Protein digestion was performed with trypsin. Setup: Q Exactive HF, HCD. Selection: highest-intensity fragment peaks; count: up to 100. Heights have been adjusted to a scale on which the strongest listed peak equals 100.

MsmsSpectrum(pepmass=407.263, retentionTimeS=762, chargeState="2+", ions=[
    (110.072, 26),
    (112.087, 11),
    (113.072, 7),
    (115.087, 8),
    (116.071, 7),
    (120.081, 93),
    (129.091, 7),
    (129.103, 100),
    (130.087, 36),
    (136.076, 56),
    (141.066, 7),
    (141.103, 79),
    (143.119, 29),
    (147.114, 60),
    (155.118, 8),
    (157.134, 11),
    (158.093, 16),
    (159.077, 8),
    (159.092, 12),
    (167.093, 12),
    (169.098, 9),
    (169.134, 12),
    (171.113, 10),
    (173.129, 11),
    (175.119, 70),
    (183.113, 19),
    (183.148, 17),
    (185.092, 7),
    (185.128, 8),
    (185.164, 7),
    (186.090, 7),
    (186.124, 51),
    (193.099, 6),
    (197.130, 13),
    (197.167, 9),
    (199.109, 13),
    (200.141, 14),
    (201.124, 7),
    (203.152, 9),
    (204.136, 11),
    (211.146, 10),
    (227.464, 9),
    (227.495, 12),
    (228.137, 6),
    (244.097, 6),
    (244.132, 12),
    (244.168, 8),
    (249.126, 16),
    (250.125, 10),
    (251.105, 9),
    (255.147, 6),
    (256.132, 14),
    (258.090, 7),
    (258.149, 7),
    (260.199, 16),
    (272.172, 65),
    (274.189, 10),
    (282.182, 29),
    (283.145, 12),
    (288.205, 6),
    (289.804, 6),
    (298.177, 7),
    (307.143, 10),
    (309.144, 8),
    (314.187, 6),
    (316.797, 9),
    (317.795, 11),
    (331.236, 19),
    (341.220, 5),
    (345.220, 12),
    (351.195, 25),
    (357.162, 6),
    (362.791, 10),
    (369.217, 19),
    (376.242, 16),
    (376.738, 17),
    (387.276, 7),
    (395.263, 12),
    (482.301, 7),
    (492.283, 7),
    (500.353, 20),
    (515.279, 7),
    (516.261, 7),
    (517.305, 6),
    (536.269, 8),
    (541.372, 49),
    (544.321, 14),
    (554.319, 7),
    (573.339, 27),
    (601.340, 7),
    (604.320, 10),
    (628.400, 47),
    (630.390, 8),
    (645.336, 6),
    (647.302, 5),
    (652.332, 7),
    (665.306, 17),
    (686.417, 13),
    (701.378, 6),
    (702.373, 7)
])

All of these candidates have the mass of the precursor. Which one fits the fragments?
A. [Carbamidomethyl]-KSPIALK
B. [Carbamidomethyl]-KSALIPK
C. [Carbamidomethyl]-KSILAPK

Pick A, [Carbamidomethyl]-KSPIALK.

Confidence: good, 85%
Ion assignments:
129.10: y1-H2O
147.11: y1
186.12: b1
541.37: y5
628.40: y6
130.09: y1-NH3
331.24: y3
260.20: y2
256.13: b2-NH3
554.32: b5
255.15: b2-H2O